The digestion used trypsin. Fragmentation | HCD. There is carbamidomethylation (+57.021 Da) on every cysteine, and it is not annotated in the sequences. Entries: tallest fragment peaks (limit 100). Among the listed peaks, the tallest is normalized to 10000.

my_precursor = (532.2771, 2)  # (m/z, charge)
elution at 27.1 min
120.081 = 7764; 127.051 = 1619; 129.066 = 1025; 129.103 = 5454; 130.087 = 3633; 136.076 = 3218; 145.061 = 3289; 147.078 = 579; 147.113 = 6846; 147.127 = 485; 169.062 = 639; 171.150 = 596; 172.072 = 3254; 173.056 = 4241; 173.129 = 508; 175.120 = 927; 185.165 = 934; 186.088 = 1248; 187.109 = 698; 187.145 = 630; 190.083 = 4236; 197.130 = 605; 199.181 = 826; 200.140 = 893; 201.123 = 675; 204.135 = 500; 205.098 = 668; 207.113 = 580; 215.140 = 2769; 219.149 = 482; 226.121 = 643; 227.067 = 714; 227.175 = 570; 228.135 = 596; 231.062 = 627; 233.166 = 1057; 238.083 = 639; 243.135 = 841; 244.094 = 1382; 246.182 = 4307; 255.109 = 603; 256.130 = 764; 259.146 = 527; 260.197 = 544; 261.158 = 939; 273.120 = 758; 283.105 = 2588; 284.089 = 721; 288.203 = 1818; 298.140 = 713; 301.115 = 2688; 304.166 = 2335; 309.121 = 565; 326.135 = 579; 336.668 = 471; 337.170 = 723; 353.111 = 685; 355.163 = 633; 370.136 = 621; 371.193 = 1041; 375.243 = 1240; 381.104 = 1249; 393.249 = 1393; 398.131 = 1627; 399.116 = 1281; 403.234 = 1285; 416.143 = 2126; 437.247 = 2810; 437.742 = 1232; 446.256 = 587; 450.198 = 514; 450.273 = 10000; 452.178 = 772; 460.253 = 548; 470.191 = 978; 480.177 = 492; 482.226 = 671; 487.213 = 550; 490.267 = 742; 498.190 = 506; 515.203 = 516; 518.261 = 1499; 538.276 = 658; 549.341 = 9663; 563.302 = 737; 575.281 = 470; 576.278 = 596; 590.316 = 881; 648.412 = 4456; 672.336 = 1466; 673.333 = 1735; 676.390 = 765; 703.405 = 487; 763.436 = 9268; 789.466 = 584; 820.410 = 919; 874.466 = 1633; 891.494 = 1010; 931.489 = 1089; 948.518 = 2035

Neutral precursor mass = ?
Subtract 1.00728 from the m/z and multiply the result by 2: 1062.540 Da.

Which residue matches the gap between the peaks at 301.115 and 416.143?
The gap equals 115.028 and corresponds to aspartate (D), which has a residue mass of 115.027.

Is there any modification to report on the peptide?
No, none.

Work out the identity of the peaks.
m/z 450.273: y4
m/z 549.341: y5
m/z 763.436: y7
m/z 120.081: Imm-F
m/z 147.113: y1
m/z 129.103: y1-H2O
m/z 648.412: y6
m/z 246.182: y2
m/z 173.056: b2
m/z 130.087: y1-NH3
m/z 145.061: a2
m/z 437.247: y8-H2O(2+)
m/z 301.115: b3
m/z 283.105: b3-H2O
m/z 304.166: int(VGF)
m/z 416.143: b4
m/z 948.518: y9
m/z 874.466: y8-NH3
m/z 398.131: b4-H2O
m/z 393.249: y3
m/z 244.094: int(QD)
m/z 399.116: b4-NH3
m/z 186.088: int(GQ)
m/z 375.243: y3-H2O
m/z 437.742: y8-NH3(2+)
m/z 931.489: y9-NH3
m/z 371.193: int(DVVG)
m/z 891.494: y8
m/z 273.120: a3
m/z 284.089: b3-NH3
m/z 205.098: int(GF)
m/z 446.256: y8(2+)
m/z 498.190: b5-NH3

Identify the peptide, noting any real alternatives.
DGQDVVGFVK
Confidence: 0.99
Looks chimeric with: EIFPDGDIR (2+, m/z 531.27): y1 175.120, b2 243.135, y2 288.203, y3 403.234, y4 460.253, y5 575.281, y6 672.336